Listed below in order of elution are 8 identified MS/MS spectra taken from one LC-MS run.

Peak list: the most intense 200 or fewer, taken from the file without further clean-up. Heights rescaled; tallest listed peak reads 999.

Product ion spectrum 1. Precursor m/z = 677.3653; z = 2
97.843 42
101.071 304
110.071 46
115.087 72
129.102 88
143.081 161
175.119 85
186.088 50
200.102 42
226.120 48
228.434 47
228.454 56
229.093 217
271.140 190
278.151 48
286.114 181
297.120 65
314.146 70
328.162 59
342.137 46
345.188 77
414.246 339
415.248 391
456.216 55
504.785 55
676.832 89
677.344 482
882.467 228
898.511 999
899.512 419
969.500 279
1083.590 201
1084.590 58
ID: AAQGQPQTANIVR, 0.90
PTMs: none
Chemical formula: C56H96N20O19
Intensity explained: 51%
Observed mass: 1352.716 Da
What each peak is: y1 = 175.119, y8 = 898.511, y10 = 1083.590, b2 = 143.081, b3 = 271.140, b4 = 328.162, b5 = 456.216, y9-18^2+ = 504.785, a2 = 115.087, int QG = 186.088, int AQ = 200.102, int QP = 226.120, int QGQ = 314.146, imm Q = 101.071, y8 isotope = 899.512, y10 isotope = 1084.590

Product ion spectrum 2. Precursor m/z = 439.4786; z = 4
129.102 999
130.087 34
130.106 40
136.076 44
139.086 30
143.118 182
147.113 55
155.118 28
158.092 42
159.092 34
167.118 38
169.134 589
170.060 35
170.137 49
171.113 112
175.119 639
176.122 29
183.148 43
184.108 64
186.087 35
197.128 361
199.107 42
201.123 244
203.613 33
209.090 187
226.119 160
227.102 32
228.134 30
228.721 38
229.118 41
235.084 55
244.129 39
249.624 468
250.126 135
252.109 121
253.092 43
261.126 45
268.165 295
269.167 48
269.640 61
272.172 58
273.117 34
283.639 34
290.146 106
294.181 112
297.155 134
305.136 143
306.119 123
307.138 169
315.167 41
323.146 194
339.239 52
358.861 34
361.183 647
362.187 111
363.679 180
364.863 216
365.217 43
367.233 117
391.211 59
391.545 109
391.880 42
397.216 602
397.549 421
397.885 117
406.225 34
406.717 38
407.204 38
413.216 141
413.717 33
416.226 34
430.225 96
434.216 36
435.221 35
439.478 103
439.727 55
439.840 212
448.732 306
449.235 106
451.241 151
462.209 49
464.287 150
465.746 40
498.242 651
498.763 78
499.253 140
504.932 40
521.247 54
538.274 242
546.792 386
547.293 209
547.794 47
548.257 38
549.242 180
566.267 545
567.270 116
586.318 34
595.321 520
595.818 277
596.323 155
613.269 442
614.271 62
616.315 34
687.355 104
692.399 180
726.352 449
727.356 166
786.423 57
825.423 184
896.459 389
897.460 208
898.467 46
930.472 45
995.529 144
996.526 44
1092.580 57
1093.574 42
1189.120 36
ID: DKANHPPVAVLDHADR, 0.98
PTMs: none
Chemical formula: C75H119N25O24
Intensity explained: 79%
Observed mass: 1753.885 Da
What each peak is: y1 = 175.119, y2 = 290.146, y3 = 361.183, y4 = 498.242, y4^2+ = 249.624, y5 = 613.269, y5^2+ = 307.138, y6 = 726.352, y6^2+ = 363.679, y7 = 825.423, y7^2+ = 413.216, y8 = 896.459, y8^2+ = 448.732, y9 = 995.529, y10 = 1092.580, y10^2+ = 546.792, y10^3+ = 364.863, y11^2+ = 595.321, y11^3+ = 397.216, b2 = 244.129, b3 = 315.167, b5 = 566.267, b5^2+ = 283.639, b8^2+ = 430.225, b9 = 930.472, b9^2+ = 465.746, y1-17 = 158.092, y2-17 = 273.117, y10-17^2+ = 538.274, y11-18^2+ = 586.318, b2-18 = 226.119, b2-17 = 227.102, b3-18 = 297.155, b5-18 = 548.257, b5-17 = 549.242, prec^4+ = 439.478, int VA-28 = 143.118, int PV-28 = 169.134, int VA = 171.113, int AN = 186.087, int PV = 197.128, int LD-28 = 201.123, int LD = 229.118, int NH = 252.109, int DH = 253.092, int PVA = 268.165, int PPV = 294.181, int ANH = 323.146, int PPVA = 365.217, int PVAV = 367.233, int KANH = 451.241, int PPVAV = 464.287, int PV-28 isotope = 170.137, y1 isotope = 176.122, y4^2+ isotope = 250.126, int PVA isotope = 269.167, y3 isotope = 362.187, y11^3+ isotope = 397.549, y11^3+ 2nd isotope = 397.885, y7^2+ isotope = 413.717, prec^4+ isotope = 439.727, y8^2+ isotope = 449.235, y10^2+ isotope = 547.293, y10^2+ 2nd isotope = 547.794, b5 isotope = 567.270, y11^2+ isotope = 595.818, y11^2+ 2nd isotope = 596.323, y5 isotope = 614.271, y6 isotope = 727.356, y8 isotope = 897.460, y8 2nd isotope = 898.467, y9 isotope = 996.526, y10 isotope = 1093.574

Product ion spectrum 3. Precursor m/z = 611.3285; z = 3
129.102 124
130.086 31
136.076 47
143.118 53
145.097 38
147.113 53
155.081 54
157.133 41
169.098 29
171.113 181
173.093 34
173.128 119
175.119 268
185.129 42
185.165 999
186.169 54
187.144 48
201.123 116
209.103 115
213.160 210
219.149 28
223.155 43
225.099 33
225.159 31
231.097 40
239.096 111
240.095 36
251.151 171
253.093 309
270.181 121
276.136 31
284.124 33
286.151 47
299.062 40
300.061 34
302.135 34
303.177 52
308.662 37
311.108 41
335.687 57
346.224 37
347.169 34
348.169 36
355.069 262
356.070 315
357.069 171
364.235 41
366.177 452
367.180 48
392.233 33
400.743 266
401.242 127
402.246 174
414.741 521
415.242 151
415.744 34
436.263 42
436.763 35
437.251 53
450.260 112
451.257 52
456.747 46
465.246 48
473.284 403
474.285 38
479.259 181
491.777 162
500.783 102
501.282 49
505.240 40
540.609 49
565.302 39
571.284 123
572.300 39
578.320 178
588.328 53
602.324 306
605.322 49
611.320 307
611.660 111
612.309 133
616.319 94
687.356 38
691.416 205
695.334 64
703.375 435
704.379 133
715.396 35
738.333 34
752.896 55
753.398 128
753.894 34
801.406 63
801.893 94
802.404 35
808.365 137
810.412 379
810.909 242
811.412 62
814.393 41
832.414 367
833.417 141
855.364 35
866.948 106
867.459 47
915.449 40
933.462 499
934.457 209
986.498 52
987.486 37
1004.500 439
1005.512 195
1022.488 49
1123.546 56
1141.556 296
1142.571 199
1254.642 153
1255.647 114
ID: VIDHLLHATETEAVQR, 0.99
PTMs: none
Chemical formula: C79H130N24O26
Intensity explained: 71%
Observed mass: 1830.964 Da
What each peak is: y1 = 175.119, y2 = 303.177, y3 = 402.246, y4 = 473.284, y5 = 602.324, y6 = 703.375, y7 = 832.414, y8 = 933.462, y9 = 1004.500, y10 = 1141.556, y10^2+ = 571.284, y11 = 1254.642, y13^2+ = 752.896, y14^2+ = 810.412, y14^3+ = 540.609, y15^2+ = 866.948, b2 = 213.160, b4 = 465.246, b5 = 578.320, b6 = 691.416, b7^2+ = 414.741, b8^2+ = 450.260, b9^2+ = 500.783, b10^2+ = 565.302, y2-17 = 286.151, y7-18 = 814.393, y8-18 = 915.449, y9-18 = 986.498, y9-17 = 987.486, y10-18 = 1123.546, y14-18^2+ = 801.406, y14-17^2+ = 801.893, b9-18^2+ = 491.777, a2 = 185.165, a4 = 437.251, prec-18^3+ = 605.322, int AV-28 = 143.118, int AT-28 = 145.097, int AT-18 = 155.081, int AV = 171.113, int AT = 173.093, int HA = 209.103, int HL-28 = 223.155, int DH-28 = 225.099, int TE = 231.097, int HL = 251.151, int DH = 253.093, int ATE-18 = 284.124, int ATE = 302.135, int HLL = 364.235, int IDH = 366.177, int IDHL = 479.259, a2 isotope = 186.169, int IDH isotope = 367.180, b7^2+ isotope = 415.242, b7^2+ 2nd isotope = 415.744, y4 isotope = 474.285, b9^2+ isotope = 501.282, y6 isotope = 704.379, y14^2+ isotope = 810.909, y14^2+ 2nd isotope = 811.412, y7 isotope = 833.417, y8 isotope = 934.457, y9 isotope = 1005.512, y11 isotope = 1255.647

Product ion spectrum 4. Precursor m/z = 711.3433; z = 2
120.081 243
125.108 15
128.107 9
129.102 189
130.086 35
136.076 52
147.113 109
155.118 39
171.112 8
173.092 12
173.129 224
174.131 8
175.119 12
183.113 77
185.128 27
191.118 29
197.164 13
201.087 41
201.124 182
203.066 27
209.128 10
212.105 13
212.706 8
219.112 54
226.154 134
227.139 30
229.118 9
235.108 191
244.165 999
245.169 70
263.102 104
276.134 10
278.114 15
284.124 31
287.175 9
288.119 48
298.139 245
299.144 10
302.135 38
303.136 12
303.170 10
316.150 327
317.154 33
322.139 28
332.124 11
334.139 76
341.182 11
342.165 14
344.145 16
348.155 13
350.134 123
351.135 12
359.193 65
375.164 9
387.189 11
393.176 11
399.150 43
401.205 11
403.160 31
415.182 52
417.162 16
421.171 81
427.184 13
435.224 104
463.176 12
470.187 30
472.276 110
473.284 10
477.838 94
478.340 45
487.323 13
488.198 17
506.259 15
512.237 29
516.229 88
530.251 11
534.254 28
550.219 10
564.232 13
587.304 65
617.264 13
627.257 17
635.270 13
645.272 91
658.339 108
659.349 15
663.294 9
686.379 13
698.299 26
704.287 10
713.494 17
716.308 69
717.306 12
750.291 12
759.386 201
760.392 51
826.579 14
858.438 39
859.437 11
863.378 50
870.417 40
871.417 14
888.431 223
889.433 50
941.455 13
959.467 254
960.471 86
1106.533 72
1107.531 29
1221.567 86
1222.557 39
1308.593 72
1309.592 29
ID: LSDFAETADLDPK, 0.99
PTMs: none
Chemical formula: C62H96N14O24
Intensity explained: 81%
Observed mass: 1420.672 Da
What each peak is: y1 = 147.113, y2 = 244.165, y3 = 359.193, y4 = 472.276, y5 = 587.304, y6 = 658.339, y7 = 759.386, y8 = 888.431, y9 = 959.467, y10 = 1106.533, y11 = 1221.567, y12 = 1308.593, b2 = 201.124, b3 = 316.150, b5 = 534.254, b6 = 663.294, y1-18 = 129.102, y1-17 = 130.086, y2-18 = 226.154, y2-17 = 227.139, y3-18 = 341.182, y3-17 = 342.165, y8-18 = 870.417, y9-18 = 941.455, b2-18 = 183.113, b3-18 = 298.139, a2 = 173.129, a5 = 506.259, int TA = 173.092, int FA-28 = 191.118, int AE = 201.087, int SD = 203.066, int FA = 219.112, int DL = 229.118, int DF-28 = 235.108, int DF = 263.102, int AET-18 = 284.124, int TAD = 288.119, int AET = 302.135, int SDF-18 = 332.124, int DFA = 334.139, int DLD = 344.145, int FAE = 348.155, int SDF = 350.134, int TADL = 401.205, int ADLD = 415.182, int ETAD = 417.162, int SDFA = 421.171, imm F = 120.081, a2 isotope = 174.131, y2 isotope = 245.169, b3-18 isotope = 299.144, int AET isotope = 303.136, b3 isotope = 317.154, int SDF isotope = 351.135, y4 isotope = 473.284, y6 isotope = 659.349, y7 isotope = 760.392, y8-18 isotope = 871.417, y8 isotope = 889.433, y9 isotope = 960.471, y10 isotope = 1107.531, y12 isotope = 1309.592

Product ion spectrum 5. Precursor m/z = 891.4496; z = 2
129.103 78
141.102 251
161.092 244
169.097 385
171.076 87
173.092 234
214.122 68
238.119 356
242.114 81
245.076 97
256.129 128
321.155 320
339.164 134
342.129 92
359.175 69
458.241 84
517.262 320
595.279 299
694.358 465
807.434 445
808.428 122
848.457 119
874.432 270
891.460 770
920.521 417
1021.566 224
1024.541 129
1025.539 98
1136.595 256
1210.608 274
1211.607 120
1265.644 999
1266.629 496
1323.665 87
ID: SADAIHVLLTDEPASTAA, 0.90
PTMs: none
Chemical formula: C76H124N20O29
Intensity explained: 60%
Observed mass: 1780.885 Da
What each peak is: y2 = 161.092, y6 = 517.262, b6 = 595.279, b7 = 694.358, b8 = 807.434, b9 = 920.521, b10 = 1021.566, b11 = 1136.595, b12 = 1265.644, int PA-28 = 141.102, int PA = 169.097, int TA = 173.092, int PAS-18 = 238.119, int DE = 245.076, int PAS = 256.129, int DEP = 342.129

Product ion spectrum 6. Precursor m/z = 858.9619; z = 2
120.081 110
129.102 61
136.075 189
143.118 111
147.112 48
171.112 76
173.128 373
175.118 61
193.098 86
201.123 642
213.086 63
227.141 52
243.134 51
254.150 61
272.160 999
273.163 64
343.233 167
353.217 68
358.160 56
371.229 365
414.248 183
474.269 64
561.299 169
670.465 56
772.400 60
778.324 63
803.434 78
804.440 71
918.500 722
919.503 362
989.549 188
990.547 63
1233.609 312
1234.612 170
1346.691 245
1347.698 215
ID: SIAVIDEAPFLSAQQK, 0.99
PTMs: none
Chemical formula: C77H125N19O25
Intensity explained: 87%
Observed mass: 1715.909 Da
What each peak is: y1 = 147.112, y4 = 474.269, y5 = 561.299, y8 = 918.500, y9 = 989.549, y11 = 1233.609, y12 = 1346.691, b2 = 201.123, b3 = 272.160, b4 = 371.229, y1-18 = 129.102, y7-18 = 803.434, b3-18 = 254.150, b4-18 = 353.217, a2 = 173.128, a4 = 343.233, int AV-28 = 143.118, int AV = 171.112, int IDE = 358.160, imm F = 120.081, b3 isotope = 273.163, y7-18 isotope = 804.440, y8 isotope = 919.503, y9 isotope = 990.547, y11 isotope = 1234.612, y12 isotope = 1347.698

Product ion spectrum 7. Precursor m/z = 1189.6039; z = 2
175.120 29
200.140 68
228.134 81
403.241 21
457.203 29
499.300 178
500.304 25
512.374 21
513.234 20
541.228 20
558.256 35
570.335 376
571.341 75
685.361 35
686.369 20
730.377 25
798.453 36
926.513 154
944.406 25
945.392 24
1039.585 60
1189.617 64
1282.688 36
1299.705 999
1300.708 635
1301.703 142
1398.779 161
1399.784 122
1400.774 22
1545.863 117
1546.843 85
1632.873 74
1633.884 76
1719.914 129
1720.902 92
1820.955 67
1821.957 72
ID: NLNDTTSSFVPYIQIDAPINR, 0.99
PTMs: none
Chemical formula: C105H164N28O35
Intensity explained: 93%
Observed mass: 2377.193 Da
What each peak is: y1 = 175.120, y4 = 499.300, y5 = 570.335, y6 = 685.361, y7 = 798.453, y8 = 926.513, y9 = 1039.585, y11 = 1299.705, y12 = 1398.779, y13 = 1545.863, y14 = 1632.873, y15 = 1719.914, y16 = 1820.955, b2 = 228.134, b4 = 457.203, b5 = 558.256, y11-17 = 1282.688, b5-17 = 541.228, a2 = 200.140, int PYIQID = 730.377, y4 isotope = 500.304, y5 isotope = 571.341, y6 isotope = 686.369, y11 isotope = 1300.708, y11 2nd isotope = 1301.703, y12 isotope = 1399.784, y14 isotope = 1633.884, y15 isotope = 1720.902, y16 isotope = 1821.957

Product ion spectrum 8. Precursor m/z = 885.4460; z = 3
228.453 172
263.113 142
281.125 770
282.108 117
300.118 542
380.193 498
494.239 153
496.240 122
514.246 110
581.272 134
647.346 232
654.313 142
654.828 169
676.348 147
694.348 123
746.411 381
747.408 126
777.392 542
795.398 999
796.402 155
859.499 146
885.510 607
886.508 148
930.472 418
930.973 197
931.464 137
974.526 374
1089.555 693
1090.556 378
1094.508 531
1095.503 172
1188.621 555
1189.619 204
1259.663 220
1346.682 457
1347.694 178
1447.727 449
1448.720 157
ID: [Acetyl]-THVNSLTPSDITSAVDDIVENTKR, 0.99
PTMs: acetylation on the N-terminus
Chemical formula: C111H184N32O43
Intensity explained: 88%
Observed mass: 2653.316 Da
What each peak is: y5 = 647.346, y6 = 746.411, y7 = 859.499, y8 = 974.526, y9 = 1089.555, y10 = 1188.621, y11 = 1259.663, y12 = 1346.682, y13 = 1447.727, y17^2+ = 930.472, b2 = 281.125, b3 = 380.193, b4 = 494.239, b5 = 581.272, b6 = 694.348, b7 = 795.398, b10 = 1094.508, b12^2+ = 654.828, b2-18 = 263.113, b6-18 = 676.348, b7-18 = 777.392, int PSD-18 = 282.108, int PSD = 300.118, y6 isotope = 747.408, b7 isotope = 796.402, y17^2+ isotope = 930.973, y9 isotope = 1090.556, b10 isotope = 1095.503, y10 isotope = 1189.619, y12 isotope = 1347.694, y13 isotope = 1448.720

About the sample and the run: The sample derives from Caulobacter vibrioides. The sample: strain: NA1000 derivative; material: cells; extract: anti-FLAG co-immunoprecipitation after formaldehyde crosslinking. The sample was digested using trypsin. Spectra from Q Exactive Plus, fragmentation method HCD.